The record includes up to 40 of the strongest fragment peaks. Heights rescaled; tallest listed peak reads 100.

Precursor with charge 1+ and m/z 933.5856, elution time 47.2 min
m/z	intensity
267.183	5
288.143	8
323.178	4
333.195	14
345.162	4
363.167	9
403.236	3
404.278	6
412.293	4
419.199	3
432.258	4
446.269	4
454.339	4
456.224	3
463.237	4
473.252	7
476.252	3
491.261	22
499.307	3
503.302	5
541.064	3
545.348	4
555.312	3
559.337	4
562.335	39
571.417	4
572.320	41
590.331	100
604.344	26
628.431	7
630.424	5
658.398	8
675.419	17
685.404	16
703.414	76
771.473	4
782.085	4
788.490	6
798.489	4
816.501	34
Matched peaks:
333.195	int FGK
363.167	b4
432.258	int FGKV
454.339	int KVIL
473.252	b5-18
491.261	b5
562.335	a6
571.417	y5
572.320	b6-18
590.331	b6
675.419	a7
685.404	b7-18
703.414	b7
798.489	b8-18
816.501	b8
Peptide call: GTFGKVILV
Confidence: 99%
Mods: none | Formula: C45H76N10O11 | Precursor mass error: +9.4 ppm | Cleavages seen: 5 of 8 | Observed mass: 932.578 Da | Residues the ladder does not order: G1-G4

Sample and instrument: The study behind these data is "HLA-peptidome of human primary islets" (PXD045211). The specimen is from Homo sapiens. The sample: material: pancreatic islets; clinical group: non-diabetic donor; treatment: none (untreated); extract: HLA class I-bound peptides (W6/32 immunoprecipitation). The peptides under study were measured in the absence of a protease digestion step. Which instrument? timsTOF SCP.